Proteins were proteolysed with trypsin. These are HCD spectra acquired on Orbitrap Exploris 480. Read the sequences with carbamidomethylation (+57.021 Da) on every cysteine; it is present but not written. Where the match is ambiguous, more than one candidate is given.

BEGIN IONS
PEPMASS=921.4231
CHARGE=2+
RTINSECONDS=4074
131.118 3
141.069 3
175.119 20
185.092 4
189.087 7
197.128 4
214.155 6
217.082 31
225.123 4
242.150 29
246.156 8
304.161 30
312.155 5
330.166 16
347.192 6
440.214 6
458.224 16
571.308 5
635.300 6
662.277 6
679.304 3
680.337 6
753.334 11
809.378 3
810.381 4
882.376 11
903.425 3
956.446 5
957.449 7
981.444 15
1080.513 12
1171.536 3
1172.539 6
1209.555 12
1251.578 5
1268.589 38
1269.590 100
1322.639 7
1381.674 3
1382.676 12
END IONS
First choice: GMTTELEVVEGMQFDR
Assignment confidence: 0.90
Elemental formula: C77H124N20O28S2
Calculated mass: 1840.8335 Da
Protein: Chaperonin GroEL (groL, A0A857DKG4)
Organism: Dehalobacter restrictus
What each peak is: y1 +R = 175.119 | y6 = 753.334 | y7 +E = 882.376 | y8 +V = 981.444 | y9 +V = 1080.513 | y10 +E = 1209.555 | y11 +L = 1322.639
Probable second peptide in the scan: SEIQLPSQFESFAEAR [z=2] - b2 = 217.082 | y2 = 246.156 | b3 = 330.166 | b4 = 458.224 | b5 = 571.308 | y6 = 680.337 | y7 = 809.378 | y8 = 956.446 | y10 = 1171.536 | y11 = 1268.589 | y12 = 1381.674